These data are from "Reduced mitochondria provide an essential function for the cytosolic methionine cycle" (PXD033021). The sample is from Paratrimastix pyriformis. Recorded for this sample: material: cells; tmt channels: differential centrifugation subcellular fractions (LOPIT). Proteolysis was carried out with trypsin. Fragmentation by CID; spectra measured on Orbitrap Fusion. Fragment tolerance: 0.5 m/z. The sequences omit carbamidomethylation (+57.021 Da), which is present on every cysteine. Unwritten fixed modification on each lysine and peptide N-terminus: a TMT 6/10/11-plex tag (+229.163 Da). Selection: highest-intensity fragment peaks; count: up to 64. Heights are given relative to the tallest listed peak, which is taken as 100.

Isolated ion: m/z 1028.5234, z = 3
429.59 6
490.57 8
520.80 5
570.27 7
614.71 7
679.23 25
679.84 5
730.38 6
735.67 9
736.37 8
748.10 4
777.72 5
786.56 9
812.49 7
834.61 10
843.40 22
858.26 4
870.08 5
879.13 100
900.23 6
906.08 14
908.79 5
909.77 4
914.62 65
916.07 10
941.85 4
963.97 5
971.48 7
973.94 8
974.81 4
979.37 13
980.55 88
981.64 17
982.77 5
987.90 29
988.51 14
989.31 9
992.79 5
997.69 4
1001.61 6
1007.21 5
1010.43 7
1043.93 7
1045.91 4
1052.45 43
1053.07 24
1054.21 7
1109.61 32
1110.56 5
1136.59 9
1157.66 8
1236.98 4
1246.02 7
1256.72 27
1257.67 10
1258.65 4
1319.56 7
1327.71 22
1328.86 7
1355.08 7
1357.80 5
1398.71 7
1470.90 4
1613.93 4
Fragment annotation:
812.49  y5
980.55  y7
1109.61  y8
1256.72  y9
1327.71  y10
1398.71  y11
1613.93  y13
963.97  y16^2+
730.38  b4
971.48  b6
1157.66  b8
1357.80  b10
679.23  b10^2+
1470.90  b11
736.37  b11^2+
786.56  b12^2+
843.40  b13^2+
879.13  b14^2+
914.62  b15^2+
987.90  b16^2+
1052.45  b17^2+
1136.59  b19^2+
834.61  b13-H2O^2+
870.08  b14-H2O^2+
981.64  y7 M+1
1110.56  y8 M+1
1257.67  y9 M+1
1328.86  y10 M+1
Proposed peptide: AYHEQLSVAEITNAAFEPASMM[+15.9949]AK
Probability: 0.55
Not ruled out: AYHEQLSVAEITNAAFEPASM[+15.9949]MAK (prob. 0.40)
Positional isomers that this scan does not fully resolve.
Taxon: Paratrimastix pyriformis
Neutral mass: 3082.548 Da